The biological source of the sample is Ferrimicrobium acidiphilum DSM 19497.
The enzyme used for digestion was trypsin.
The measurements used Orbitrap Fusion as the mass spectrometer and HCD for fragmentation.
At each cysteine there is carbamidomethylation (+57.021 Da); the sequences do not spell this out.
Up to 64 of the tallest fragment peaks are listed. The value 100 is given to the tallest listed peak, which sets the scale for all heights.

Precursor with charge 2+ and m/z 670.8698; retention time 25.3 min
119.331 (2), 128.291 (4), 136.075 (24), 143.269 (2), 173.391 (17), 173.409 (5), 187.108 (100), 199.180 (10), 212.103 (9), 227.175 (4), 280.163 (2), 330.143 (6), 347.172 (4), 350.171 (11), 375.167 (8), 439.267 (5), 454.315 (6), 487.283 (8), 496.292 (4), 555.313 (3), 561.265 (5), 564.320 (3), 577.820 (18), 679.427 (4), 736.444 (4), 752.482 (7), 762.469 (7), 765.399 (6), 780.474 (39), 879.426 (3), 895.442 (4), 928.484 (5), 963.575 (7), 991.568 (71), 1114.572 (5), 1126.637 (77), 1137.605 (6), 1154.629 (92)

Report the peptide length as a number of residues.
Length: 13 residues.

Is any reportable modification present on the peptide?
No, none to report.

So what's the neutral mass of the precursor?
Mass (neutral) 1339.725 Da, computed as (m/z − 1.00728) × 2.

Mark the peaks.
187.108: y2 +PA
350.171: y3 +Y
561.265: y5 +PN
1114.572: y11
227.175: b2 +LI
454.315: b4 +AR
679.427: b7 +PAG
780.474: b8 +T
439.267: b9++ +P
991.568: b10 +N
496.292: b10++
1154.629: b11 +Y
577.820: b11++
762.469: b8-H2O
487.283: b10-H2O++
1137.605: b11-NH3
199.180: a2
752.482: a8
963.575: a10
1126.637: a11
212.103: internal-PN
375.167: internal-PNY
136.075: imm. Y

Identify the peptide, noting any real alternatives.
LIARPAGTPNYPA [high]

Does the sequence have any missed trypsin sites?
Zero missed sites.

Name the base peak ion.
Ion y2 is the peak at m/z 187.108: the last 2 residues (PA), charge 1+.

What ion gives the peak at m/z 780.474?
m/z 780.474 is assigned as b8, that is, the first 8 residues (LIARPAGT), charge 1+.